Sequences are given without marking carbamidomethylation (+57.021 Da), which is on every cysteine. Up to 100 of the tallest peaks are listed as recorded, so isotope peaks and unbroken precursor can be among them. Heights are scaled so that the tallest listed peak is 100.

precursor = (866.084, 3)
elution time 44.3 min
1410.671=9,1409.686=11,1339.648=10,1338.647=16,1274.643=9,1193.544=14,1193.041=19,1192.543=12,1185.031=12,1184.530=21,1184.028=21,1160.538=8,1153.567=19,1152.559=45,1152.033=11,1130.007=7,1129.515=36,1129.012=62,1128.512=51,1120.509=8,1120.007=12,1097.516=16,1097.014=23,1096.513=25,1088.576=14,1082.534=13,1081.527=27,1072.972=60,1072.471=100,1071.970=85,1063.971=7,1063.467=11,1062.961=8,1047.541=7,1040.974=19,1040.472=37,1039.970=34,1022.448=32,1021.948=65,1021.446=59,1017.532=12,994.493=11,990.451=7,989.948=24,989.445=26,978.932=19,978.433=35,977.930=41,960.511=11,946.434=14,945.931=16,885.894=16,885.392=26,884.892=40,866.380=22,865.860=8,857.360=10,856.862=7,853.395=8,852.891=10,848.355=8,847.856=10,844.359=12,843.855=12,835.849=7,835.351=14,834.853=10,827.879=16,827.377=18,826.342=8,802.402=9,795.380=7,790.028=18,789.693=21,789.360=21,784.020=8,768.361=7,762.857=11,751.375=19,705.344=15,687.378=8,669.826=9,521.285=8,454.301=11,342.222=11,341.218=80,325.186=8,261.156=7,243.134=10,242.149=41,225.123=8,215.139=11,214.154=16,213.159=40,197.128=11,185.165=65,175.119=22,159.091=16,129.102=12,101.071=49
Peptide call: VLQLTSWDEDAWASKDTEAM[Oxidation]KR
Confidence: 0.99
PTMs: oxidation on M20 | Molecular formula: C112H174N30O39S | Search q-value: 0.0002
Peak assignments: y18²⁺ iso1 (1072.471); y18²⁺ (1071.970); b3 (341.218); y17²⁺ iso1 (1021.948); a2 (185.165); y19²⁺ iso1 (1129.012); y18²⁺ iso2 (1072.972); y17²⁺ (1021.446); y19²⁺ (1128.512); imm. Q (101.071); y10 (1152.559); int(LQ) (242.149); y16²⁺ (977.930); b2 (213.159); y15²⁺ (884.892); y18-CH4SO²⁺ iso1 (1040.472); y19²⁺ iso2 (1129.515); y16²⁺ iso1 (978.433); y18-CH4SO²⁺ (1039.970); y17²⁺ iso2 (1022.448); y9 (1081.527); y15²⁺ iso1 (885.392); y17-CH4SO²⁺ (989.445); y19-CH4SO²⁺ (1096.513); y17-CH4SO²⁺ iso1 (989.948); y19-CH4SO²⁺ iso1 (1097.014); y1 (175.119); y20-NH3²⁺ iso1 (1184.530); y20-NH3²⁺ (1184.028); y20²⁺ iso1 (1193.041); y16²⁺ iso2 (978.932); y6 (751.375); y18-CH4SO²⁺ iso2 (1040.974); y10 iso1 (1153.567); y14²⁺ (827.377); int(LQ-CO) (214.154); y14²⁺ iso1 (827.879); imm. W (159.091); y15²⁺ iso2 (885.894); y11 (1338.647); y16-CH4SO²⁺ (945.931); y19-CH4SO²⁺ iso2 (1097.516); y12²⁺ (705.344); y16-CH4SO²⁺ iso1 (946.434); y20²⁺ iso2 (1193.544); y9 iso1 (1082.534); y20²⁺ (1192.543); y9-CH4SO (1017.532); y20-NH3²⁺ iso2 (1185.031); y19-NH3²⁺ (1120.007); y12 (1409.686); y18-H2O²⁺ iso1 (1063.467); y8 (994.493); y13²⁺ (762.857); b4 (454.301); int(LT-H2O) (197.128); int(LT) (215.139); b3 iso1 (342.222); y11 iso1 (1339.648); y15-CH4SO²⁺ (852.891); y11-CH4SO (1274.643); y11²⁺ (669.826); y7-CH4SO (802.402); y18-H2O²⁺ (1062.961); y19-NH3²⁺ iso1 (1120.509); y4 (521.285); y20-CH4SO²⁺ (1160.538); y15-CH4SO²⁺ iso1 (853.395); y6-CH4SO (687.378); y17-CH4SO²⁺ iso2 (990.451); y18-H2O²⁺ iso2 (1063.971); y14-CH4SO²⁺ (795.380); y19²⁺ iso3 (1130.007)

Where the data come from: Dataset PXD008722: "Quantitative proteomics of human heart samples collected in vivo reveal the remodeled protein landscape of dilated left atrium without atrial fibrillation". The sample is from Homo sapiens. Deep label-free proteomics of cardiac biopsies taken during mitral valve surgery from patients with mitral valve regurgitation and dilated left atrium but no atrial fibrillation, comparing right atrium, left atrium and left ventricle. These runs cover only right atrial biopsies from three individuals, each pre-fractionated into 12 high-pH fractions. Recorded for this sample: material: right atrium biopsy; clinical group: mitral valve regurgitation; fraction: 8. Proteins were cut into peptides with trypsin. Spectra were recorded on Q Exactive using HCD fragmentation.